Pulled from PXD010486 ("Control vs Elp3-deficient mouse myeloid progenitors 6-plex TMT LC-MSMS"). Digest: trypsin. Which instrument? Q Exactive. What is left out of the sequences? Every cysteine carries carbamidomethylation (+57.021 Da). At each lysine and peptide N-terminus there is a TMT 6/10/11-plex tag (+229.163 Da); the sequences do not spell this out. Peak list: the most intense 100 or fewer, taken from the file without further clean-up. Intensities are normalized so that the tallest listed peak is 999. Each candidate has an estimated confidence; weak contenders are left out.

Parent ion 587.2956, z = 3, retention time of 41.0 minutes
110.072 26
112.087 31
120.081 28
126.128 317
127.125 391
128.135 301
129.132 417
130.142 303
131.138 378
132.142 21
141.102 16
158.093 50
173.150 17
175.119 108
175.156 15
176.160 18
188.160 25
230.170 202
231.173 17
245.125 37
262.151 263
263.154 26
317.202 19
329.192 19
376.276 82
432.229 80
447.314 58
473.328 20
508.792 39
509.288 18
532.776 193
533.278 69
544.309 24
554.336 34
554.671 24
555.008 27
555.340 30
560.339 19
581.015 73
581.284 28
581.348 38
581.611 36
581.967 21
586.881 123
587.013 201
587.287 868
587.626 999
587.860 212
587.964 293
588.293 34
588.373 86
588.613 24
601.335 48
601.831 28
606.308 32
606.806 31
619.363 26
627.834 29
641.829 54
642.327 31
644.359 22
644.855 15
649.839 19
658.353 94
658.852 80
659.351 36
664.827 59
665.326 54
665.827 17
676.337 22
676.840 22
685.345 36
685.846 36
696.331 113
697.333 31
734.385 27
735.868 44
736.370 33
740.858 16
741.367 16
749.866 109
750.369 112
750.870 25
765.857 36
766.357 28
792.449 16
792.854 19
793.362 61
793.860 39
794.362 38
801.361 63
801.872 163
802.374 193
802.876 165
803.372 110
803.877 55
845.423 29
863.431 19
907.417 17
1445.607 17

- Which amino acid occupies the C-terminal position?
  It is arginine (R).

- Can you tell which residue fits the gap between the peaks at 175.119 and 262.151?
  A gap of 87.032 fits serine (S), residue mass 87.032.

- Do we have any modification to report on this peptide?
  None to report.

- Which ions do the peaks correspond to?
  m/z 175.119: y1
m/z 262.151: y2
m/z 696.331: y6
m/z 664.827: y9 2+
m/z 317.202: b1
m/z 432.229: b2
m/z 532.776: b5 2+
m/z 606.308: b6 2+
m/z 641.829: b7 2+
m/z 685.345: b8 2+
m/z 749.866: b9 2+
m/z 158.093: y1-NH3
m/z 245.125: y2-NH3
m/z 676.337: b8-H2O 2+
m/z 740.858: b9-H2O 2+
m/z 112.087: immonium R-NH3
m/z 120.081: immonium F
m/z 230.170: whole tag
m/z 126.128: reporter ion
m/z 127.125: reporter ion
m/z 128.135: reporter ion
m/z 129.132: reporter ion
m/z 130.142: reporter ion
m/z 131.138: reporter ion
m/z 132.142: reporter ion 13C
m/z 231.173: whole tag 13C
m/z 263.154: y2 13C
m/z 533.278: b5 2+ 13C
m/z 606.806: b6 2+ 13C
m/z 642.327: b7 2+ 13C
m/z 665.326: y9 2+ 13C
m/z 665.827: y9 2+ 13C2
m/z 676.840: b8-H2O 2+ 13C
m/z 685.846: b8 2+ 13C
m/z 697.333: y6 13C
m/z 750.369: b9 2+ 13C
m/z 750.870: b9 2+ 13C2

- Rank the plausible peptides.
  1) SDCKDFASESR - very strong, 99%

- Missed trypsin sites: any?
  1: after K4.